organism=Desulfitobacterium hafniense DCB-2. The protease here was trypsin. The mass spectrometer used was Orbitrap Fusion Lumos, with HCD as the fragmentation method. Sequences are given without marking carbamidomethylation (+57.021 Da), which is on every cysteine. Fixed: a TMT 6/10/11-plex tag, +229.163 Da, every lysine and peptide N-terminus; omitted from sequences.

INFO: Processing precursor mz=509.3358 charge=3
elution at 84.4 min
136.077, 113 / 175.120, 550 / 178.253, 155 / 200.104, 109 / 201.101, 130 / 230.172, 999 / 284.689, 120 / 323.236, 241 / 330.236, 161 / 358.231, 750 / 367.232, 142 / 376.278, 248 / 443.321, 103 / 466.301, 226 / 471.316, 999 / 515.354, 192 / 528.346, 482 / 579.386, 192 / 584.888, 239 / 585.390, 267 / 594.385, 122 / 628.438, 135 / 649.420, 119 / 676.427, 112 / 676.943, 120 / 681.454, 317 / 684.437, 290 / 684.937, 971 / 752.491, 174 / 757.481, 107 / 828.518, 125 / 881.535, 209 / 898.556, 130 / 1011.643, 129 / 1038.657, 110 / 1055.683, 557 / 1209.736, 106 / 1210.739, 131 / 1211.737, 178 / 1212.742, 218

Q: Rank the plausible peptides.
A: QLPLAELKR (secure)

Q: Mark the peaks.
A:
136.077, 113 [none] / 175.120, 550 [y1] / 178.253, 155 [none] / 200.104, 109 [none] / 201.101, 130 [none] / 230.172, 999 [intact tag] / 284.689, 120 [none] / 323.236, 241 [y3²⁺] / 330.236, 161 [a1] / 358.231, 750 [b1] / 367.232, 142 [none] / 376.278, 248 [none] / 443.321, 103 [a2] / 466.301, 226 [none] / 471.316, 999 [b2] / 515.354, 192 [y2-NH3] / 528.346, 482 [y7²⁺] / 579.386, 192 [none] / 584.888, 239 [y8²⁺] / 585.390, 267 [y8²⁺ isotope] / 594.385, 122 [none] / 628.438, 135 [y3-NH3] / 649.420, 119 [none] / 676.427, 112 [none] / 676.943, 120 [none] / 681.454, 317 [b4] / 684.437, 290 [none] / 684.937, 971 [none] / 752.491, 174 [b5] / 757.481, 107 [y4-NH3] / 828.518, 125 [y5-NH3] / 881.535, 209 [b6] / 898.556, 130 [none] / 1011.643, 129 [none] / 1038.657, 110 [y7-NH3] / 1055.683, 557 [y7] / 1209.736, 106 [none] / 1210.739, 131 [none] / 1211.737, 178 [none] / 1212.742, 218 [none]

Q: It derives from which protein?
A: indole-3-glycerol-phosphate synthase (Dhaf_4370, B8FVH3), residues 21 to 29.

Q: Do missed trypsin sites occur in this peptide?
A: The peptide has 1, after K8.

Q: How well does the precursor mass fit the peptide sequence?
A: The deviation from the calculated m/z of 509.3325 is +6.4 ppm.

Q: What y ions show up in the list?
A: y1, y3, y7 and y8.